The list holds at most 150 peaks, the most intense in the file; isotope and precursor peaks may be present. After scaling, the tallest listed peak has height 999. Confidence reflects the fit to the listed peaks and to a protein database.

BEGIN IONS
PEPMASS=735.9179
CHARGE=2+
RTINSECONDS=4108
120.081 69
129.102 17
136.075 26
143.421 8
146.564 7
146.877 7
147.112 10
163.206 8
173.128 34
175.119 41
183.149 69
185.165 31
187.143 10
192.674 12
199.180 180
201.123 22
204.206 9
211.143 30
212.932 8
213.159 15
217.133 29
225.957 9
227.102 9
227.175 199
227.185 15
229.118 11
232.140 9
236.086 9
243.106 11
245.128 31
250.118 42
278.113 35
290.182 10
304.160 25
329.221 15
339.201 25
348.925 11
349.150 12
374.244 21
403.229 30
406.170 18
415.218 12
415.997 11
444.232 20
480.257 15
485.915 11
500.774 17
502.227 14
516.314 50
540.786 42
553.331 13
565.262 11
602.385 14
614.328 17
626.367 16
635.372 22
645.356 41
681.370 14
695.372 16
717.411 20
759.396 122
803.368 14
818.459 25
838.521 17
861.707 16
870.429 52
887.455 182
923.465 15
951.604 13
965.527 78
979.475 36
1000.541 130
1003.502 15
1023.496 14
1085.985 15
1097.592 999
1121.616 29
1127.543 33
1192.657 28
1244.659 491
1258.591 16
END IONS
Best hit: LIFPLQNEIVER
Assignment confidence: 99%
Alternative assignments: nothing close
Mods: none
Elemental formula: C68H111N17O19
Monoisotopic mass: 1469.8242 Da
Precursor error: -2.0 ppm
Explained intensity: 77%
From protein: Sensor histidine kinase GraS (graS, Q99VW1)
Residues: 326-337
Species: Staphylococcus aureus
What each peak is: 1097.592: y9, 1244.659: y10, 227.175: b2, 887.455: y7, 199.180: a2, 1000.541: y8, 759.396: y6, 183.149: internal PL-CO, 120.081: Imm-F, 870.429: y7-NH3, 516.314: y4, 540.786: y9-NH3^2, 175.119: y1, 645.356: y5, 185.165: internal IV-CO, 245.128: internal FP, 211.143: internal PL, 403.229: y3, 217.133: internal FP-CO, 339.201: internal PLQ, 304.160: y2, 201.123: internal VE-CO, 374.244: b3, 444.232: y7^2, 500.774: y8^2, 695.372: internal PLQNEI, 213.159: internal IV, 229.118: internal VE, 243.106: internal QN

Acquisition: This one is from Staphylococcus aureus. Recorded for this sample: extract: insoluble protein fraction, trypsin digest. Proteolysis: trypsin. Spectra were acquired on Q Exactive.